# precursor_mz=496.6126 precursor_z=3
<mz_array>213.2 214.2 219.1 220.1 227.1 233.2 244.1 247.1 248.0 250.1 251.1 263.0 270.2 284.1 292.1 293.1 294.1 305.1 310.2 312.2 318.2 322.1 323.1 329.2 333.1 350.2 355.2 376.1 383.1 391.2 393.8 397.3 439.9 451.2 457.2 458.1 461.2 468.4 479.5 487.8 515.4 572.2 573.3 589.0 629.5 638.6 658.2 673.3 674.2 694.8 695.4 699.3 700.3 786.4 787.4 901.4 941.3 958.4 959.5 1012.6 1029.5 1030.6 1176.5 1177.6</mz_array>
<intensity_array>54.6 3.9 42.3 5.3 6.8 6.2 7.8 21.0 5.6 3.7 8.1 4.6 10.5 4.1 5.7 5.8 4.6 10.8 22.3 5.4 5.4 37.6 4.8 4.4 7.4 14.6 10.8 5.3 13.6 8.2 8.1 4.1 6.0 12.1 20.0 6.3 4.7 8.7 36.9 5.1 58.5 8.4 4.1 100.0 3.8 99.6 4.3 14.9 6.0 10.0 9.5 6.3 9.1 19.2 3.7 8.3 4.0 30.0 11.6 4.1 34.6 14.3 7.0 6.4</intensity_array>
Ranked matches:
1. VLVFAGDLTDRGPK: 99%
Intensity explained: 63% | Backbone bonds with an ion: 11 of 13 | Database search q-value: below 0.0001 | Protein match: Bis(5'-nucleosyl)-tetraphosphatase PrpE [asymmetrical] (prpE, O31614) | Location: 39-52 | Residues whose order the peaks leave open: R11-G12, P13-K14
Fragment assignments:
589.0 → y11++
638.6 → y12++
515.4 → y10++
213.2 → b2
479.5 → y9++
1029.5 → y10
958.4 → y9
457.2 → y4
786.4 → y7
673.3 → y6
1030.6 → y10 M+1
451.2 → y8++
959.5 → y9 M+1
694.8 → y13++
572.2 → y5
901.4 → y8
393.8 → y7++
244.1 → y2
1176.5 → y11
227.1 → y2-NH3
1177.6 → y11 M+1
458.1 → y4 M+1
674.2 → y6 M+1
312.2 → b3
573.3 → y5 M+1
787.4 → y7 M+1

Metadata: The specimen is from Bacillus subtilis subsp. subtilis NCIB 3610 = ATCC 6051 = DSM 10. The sample: strain: NCIB 3610; material: pellicle biofilm cells; time: 32 h. For digestion, trypsin was used. The peptide ions were fragmented by HCD. Low-resolution MS/MS; allow 0.5 m/z on fragment masses.